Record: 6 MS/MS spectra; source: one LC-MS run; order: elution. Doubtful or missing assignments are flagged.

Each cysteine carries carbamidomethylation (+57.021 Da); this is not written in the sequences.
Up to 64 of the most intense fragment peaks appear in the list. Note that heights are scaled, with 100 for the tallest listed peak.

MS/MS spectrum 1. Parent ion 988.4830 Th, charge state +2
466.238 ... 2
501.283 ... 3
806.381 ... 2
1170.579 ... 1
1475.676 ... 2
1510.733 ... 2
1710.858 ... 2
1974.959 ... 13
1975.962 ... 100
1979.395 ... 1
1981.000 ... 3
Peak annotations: 501.283 is y4, 1170.579 is y11, 1510.733 is y14 +PQN(+0.98), 1710.858 is y16 +TV, 466.238 is b4, 806.381 is b7 +PQN(+0.98), 1475.676 is b14, 1975.962 is precursor
Proposed peptides:
1. HQTVPQN(+0.98)TGGKNPDPWAK (low)
2. HQTVPQ(+0.98)NTGGKNPDPWAK (very low)

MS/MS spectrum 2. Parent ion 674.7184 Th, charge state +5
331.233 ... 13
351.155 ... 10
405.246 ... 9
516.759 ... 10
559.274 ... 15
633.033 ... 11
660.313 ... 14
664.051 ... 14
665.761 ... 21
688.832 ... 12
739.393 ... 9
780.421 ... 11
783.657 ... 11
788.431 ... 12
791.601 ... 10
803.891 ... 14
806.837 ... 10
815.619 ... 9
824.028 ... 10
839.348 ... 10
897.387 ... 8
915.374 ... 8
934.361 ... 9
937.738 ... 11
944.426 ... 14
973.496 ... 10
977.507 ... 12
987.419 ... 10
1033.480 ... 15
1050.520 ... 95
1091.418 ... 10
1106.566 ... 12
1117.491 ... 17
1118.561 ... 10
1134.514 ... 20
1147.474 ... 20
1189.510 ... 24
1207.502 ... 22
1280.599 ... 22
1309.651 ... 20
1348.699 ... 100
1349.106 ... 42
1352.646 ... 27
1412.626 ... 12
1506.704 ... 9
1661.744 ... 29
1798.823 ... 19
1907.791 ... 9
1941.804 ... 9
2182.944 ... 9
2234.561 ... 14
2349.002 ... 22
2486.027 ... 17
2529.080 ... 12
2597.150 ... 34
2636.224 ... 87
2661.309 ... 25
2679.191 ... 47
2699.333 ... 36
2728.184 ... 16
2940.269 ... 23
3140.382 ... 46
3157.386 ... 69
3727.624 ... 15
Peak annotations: 331.233 is y3 +LAK, 788.431 is y7, 1134.514 is y10 +CAD, 688.832 is y12^2 +LE, 1798.823 is y16, 2349.002 is y20, 783.657 is y20^3, 2486.027 is y21 +H, 3157.386 is y27, 1118.561 is b19^2, 1349.106 is b23^2, 1117.491 is y10-NH3, 3140.382 is y27-NH3, 2679.191 is b23-H2O
Proposed peptides:
1. LVTDLTK(+14.02)VHTECCHGDLLECADDRADLAK (very low)
2. LVTD(+14.02)LTKVHTECCHGDLLECADDRADLAK (very low)
3. LVTDLTKVHTE(+14.02)CCHGDLLECADDRADLAK (very low)

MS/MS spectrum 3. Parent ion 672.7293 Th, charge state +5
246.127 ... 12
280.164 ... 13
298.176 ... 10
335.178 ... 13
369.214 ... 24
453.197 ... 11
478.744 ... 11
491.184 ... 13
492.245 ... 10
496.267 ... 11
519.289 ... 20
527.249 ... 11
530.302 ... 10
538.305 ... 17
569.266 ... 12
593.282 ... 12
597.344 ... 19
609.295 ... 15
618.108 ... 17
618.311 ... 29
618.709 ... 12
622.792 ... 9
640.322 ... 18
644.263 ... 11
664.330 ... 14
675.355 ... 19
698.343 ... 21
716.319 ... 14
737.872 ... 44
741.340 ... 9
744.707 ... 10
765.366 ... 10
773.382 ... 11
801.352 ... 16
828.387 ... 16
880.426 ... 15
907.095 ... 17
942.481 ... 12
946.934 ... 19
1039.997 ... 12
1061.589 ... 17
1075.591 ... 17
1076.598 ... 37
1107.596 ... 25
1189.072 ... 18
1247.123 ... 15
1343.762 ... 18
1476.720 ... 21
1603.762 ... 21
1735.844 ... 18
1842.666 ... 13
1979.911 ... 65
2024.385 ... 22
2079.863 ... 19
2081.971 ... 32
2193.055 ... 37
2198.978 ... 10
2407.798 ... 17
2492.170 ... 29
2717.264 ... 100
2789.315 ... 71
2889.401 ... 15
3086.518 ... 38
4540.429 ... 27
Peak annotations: 530.302 is y5, 737.872 is y12^2, 492.245 is y12^3, 1603.762 is y13 +E, 946.934 is y16^2 +SAM, 1979.911 is y17 +S, 1039.997 is y18^2 +V, 1189.072 is y21^2 +GKI, 2492.170 is y22 +N(+0.98), 2789.315 is y25 +APE, 3086.518 is y28 +PVT, 618.108 is y28^5, 246.127 is a2, 280.164 is PVT-H2O internal, 298.176 is PVT internal, 369.214 is PVTA internal, 527.249 is PEN(+0.98)GK internal, 618.311 is y28^5 isotope
Proposed peptides:
1. CLPVTAPEN(+0.98)GKIVSSAMEPDREYHFGQAVR (medium)

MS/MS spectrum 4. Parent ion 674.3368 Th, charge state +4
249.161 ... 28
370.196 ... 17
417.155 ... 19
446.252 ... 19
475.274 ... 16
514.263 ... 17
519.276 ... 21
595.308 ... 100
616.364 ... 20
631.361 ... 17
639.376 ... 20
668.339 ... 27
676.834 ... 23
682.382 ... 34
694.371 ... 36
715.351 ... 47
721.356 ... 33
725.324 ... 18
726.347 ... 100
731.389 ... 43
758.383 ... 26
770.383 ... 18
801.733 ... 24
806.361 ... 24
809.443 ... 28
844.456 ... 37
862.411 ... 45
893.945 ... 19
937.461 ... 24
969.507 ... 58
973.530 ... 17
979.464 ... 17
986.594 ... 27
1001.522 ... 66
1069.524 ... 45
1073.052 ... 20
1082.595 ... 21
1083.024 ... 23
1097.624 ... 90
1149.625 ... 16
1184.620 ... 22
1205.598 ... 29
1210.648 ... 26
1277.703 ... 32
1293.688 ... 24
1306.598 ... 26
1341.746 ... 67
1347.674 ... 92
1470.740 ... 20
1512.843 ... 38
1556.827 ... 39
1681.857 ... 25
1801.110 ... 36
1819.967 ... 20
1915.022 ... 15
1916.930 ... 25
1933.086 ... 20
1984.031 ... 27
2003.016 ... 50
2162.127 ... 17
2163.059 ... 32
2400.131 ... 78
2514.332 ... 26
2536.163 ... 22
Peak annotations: 595.308 is y5, 694.371 is y6 +V, 937.461 is y8 +NE, 1149.625 is y10 +LV, 1277.703 is y11 +K, 1001.522 is y17^2, 721.356 is y18^3 +C, 1984.031 is y17-H2O, 2400.131 is y20-H2O, 249.161 is a2, 417.155 is QQC internal, 725.324 is PFEDHV internal
Proposed peptides:
1. YLQQCPFEDHVKLVNEVTEFAK (fairly high)
Calculated monoisotopic mass: 2693.3159 Da | Intensity explained: 23% | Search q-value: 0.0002 | Cleavage: one end was not made by the enzyme | Stretches of unproven order: Y1-Q4, P6-V11, L13-V14, N15-E16, T18-K22

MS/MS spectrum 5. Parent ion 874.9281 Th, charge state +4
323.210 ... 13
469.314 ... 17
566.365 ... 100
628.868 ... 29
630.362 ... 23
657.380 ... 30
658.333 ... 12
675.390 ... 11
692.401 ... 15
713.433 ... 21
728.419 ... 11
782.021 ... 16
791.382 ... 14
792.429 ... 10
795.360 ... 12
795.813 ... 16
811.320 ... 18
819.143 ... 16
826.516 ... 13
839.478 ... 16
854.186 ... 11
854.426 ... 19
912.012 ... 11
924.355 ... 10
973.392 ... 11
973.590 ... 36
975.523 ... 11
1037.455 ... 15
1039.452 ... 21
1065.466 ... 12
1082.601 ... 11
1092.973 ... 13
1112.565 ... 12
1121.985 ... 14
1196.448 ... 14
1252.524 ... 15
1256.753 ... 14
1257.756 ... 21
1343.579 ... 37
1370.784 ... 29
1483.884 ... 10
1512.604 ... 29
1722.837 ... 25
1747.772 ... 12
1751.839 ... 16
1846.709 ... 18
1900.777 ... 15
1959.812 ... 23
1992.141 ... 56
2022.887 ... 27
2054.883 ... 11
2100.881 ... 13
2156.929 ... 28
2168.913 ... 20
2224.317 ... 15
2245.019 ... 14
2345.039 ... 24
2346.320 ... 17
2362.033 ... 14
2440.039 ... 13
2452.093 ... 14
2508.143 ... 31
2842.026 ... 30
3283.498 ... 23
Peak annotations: 469.314 is y4, 566.365 is y5 +P, 713.433 is y6 +F, 826.516 is y7 +L, 973.590 is y8 +F, 1256.753 is y11 +PSV, 628.868 is y11^2, 657.380 is y12^2 +G, 1370.784 is y13 +G, 1483.884 is y14 +L, 912.012 is y17^2 +PEL, 1900.777 is b15, 323.210 is PPK internal, 1257.756 is y11 isotope
Proposed peptides:
1. SCDK(+162.05)THTCPPCPAPELLGGPSVFLFPPKPK (very low)

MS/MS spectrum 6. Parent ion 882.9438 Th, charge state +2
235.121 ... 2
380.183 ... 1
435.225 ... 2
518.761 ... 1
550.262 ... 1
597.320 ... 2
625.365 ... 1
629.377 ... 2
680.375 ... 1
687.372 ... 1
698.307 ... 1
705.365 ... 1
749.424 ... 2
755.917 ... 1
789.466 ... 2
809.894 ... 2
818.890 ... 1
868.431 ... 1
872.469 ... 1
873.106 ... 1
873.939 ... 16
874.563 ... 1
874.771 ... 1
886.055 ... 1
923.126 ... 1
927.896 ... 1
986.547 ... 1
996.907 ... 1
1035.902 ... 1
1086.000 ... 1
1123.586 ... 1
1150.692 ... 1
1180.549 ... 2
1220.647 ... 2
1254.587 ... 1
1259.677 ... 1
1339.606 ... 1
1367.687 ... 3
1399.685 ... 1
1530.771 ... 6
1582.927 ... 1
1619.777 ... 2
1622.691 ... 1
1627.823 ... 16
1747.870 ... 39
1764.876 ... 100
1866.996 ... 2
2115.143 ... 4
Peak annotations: 625.365 is y5, 986.547 is y8 +PE(+21.98)L, 1220.647 is y10 +YA, 1367.687 is y11 +F, 1530.771 is y12 +Y, 1627.823 is y13 +P, 235.121 is b2 +HP, 809.894 is b13^2, 872.469 is y7-NH3, 873.939 is precursor-H2O^2, 1764.876 is precursor
Proposed peptides:
1. HPYFYAPELLFFAK with a sodium ion in place of a proton (+21.982 Da); the site is not settled (fairly high)

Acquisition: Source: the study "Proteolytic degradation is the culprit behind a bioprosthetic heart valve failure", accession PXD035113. Biological source: Homo sapiens. Protease for the digest: trypsin. What were the spectra measured on? maXis.